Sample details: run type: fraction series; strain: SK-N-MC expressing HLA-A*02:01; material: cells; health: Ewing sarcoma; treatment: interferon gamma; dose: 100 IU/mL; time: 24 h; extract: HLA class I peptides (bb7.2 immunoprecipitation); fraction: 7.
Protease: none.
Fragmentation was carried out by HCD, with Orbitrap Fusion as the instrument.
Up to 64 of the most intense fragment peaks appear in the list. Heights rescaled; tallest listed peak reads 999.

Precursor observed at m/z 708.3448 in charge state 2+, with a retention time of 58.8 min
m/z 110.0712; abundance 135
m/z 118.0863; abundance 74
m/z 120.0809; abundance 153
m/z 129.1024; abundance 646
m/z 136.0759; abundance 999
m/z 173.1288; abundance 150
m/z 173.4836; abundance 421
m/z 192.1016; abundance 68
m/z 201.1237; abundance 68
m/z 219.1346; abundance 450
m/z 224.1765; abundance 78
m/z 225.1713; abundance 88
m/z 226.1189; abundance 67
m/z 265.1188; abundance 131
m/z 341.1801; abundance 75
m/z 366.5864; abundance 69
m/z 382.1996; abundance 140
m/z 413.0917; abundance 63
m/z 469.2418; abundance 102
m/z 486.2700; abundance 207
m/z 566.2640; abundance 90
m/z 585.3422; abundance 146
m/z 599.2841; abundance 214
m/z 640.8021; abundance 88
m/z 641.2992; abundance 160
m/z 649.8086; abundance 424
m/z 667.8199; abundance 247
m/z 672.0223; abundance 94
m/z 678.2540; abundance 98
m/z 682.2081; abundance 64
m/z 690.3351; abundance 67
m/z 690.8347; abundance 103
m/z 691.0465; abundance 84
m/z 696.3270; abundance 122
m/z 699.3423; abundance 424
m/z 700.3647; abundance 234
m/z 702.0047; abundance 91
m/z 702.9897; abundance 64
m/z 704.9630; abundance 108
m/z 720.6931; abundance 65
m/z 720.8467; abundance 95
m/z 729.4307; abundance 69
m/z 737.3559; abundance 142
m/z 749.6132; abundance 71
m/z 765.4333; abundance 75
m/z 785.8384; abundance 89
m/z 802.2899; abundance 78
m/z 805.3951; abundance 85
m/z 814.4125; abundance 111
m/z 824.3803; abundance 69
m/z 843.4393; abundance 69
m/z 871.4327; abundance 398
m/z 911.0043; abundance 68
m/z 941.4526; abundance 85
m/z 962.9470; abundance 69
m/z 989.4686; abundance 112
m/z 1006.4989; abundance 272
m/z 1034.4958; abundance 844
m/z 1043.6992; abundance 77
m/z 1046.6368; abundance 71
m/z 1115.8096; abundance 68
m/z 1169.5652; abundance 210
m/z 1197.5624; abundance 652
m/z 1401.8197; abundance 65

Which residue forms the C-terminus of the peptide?
Valine (V)

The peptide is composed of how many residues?
12 residues.

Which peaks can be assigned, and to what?
118.0863  y1
136.0759  immonium Y
201.1237  y2-H2O
219.1346  y2
265.1188  int. YT
382.1996  y3
469.2418  b4-NH3
486.2700  b4
585.3422  b5
599.2841  b10^2
640.8021  b11-H2O^2
641.2992  b11-NH3^2
649.8086  b11^2
699.3423  precursor-H2O^2
700.3647  b6
814.4125  b7
843.4393  a8
871.4327  b8
1006.4989  a9
1034.4958  b9
1169.5652  a10
1197.5624  b10

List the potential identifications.
RITDVDNGYYTV
Confidence: firm

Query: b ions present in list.
b4, b5, b6, b7, b8, b9, b10 and b11.

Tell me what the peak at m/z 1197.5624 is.
The annotation at m/z 1197.5624 is b10, which stands for the first 10 residues (RITDVDNGYY), charge 1+.

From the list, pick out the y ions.
y1, y2 and y3.